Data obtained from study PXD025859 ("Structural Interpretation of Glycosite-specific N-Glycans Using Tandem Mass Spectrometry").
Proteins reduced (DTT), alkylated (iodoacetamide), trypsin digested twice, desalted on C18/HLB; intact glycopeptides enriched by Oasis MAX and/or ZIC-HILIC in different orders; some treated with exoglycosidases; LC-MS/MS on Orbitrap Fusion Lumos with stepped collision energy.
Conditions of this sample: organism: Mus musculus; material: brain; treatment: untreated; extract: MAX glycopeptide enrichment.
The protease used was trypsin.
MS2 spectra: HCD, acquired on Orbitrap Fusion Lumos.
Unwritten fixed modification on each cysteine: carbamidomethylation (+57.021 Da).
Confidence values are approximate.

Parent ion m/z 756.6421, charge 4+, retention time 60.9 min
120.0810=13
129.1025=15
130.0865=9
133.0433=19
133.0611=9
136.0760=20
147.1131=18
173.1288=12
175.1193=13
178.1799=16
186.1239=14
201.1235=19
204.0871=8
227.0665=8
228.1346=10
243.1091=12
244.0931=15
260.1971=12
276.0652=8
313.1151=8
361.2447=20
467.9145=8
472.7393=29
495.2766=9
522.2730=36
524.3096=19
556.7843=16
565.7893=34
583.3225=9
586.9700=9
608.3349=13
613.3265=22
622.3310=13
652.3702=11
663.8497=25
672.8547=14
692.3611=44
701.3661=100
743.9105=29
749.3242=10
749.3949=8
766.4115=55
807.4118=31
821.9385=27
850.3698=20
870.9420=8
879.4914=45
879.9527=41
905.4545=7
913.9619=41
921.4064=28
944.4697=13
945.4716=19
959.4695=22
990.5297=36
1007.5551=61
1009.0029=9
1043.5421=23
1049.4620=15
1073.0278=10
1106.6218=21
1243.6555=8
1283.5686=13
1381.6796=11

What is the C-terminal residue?
K, lysine.

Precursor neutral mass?
3022.539 Da, which is the difference m/z − 1.00728 multiplied by 4.

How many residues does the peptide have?
Residue count: 26.

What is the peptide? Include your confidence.
RPTVESHHVSITGLQDCVQLNQYTLK (prob. 99%)

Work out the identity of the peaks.
147.1131  y1
260.1971  y2
361.2447  y3
524.3096  y4
652.3702  y5
766.4115  y6
879.4914  y7
1007.5551  y8
1106.6218  y9
1381.6796  y11
583.3225  b5
807.4118  b7
944.4697  b8
472.7393  b8(2+)
1043.5421  b9
522.2730  b9(2+)
565.7893  b10(2+)
1243.6555  b11
622.3310  b11(2+)
672.8547  b12(2+)
701.3661  b13(2+)
467.9145  b13(3+)
821.9385  b15(2+)
959.4695  b17(2+)
1009.0029  b18(2+)
1073.0278  b19(2+)
129.1025  y1-18
130.0865  y1-17
990.5297  y8-17
495.2766  y8-18(2+)
556.7843  b10-18(2+)
613.3265  b11-18(2+)
663.8497  b12-18(2+)
692.3611  b13-18(2+)
870.9420  b16-17(2+)
173.1288  internal TV-28
201.1235  internal TV
228.1346  internal VQ
243.1091  internal NQ
244.0931  internal QD
276.0652  internal DC
133.0433  imm C(cam)
136.0760  imm Y

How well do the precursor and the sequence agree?
Theoretical m/z = 756.6396, thus error = +3.3 ppm.

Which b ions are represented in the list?
b5, b7, b8, b9, b10, b11, b12, b13, b15, b17, b18 and b19.

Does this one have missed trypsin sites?
It has none.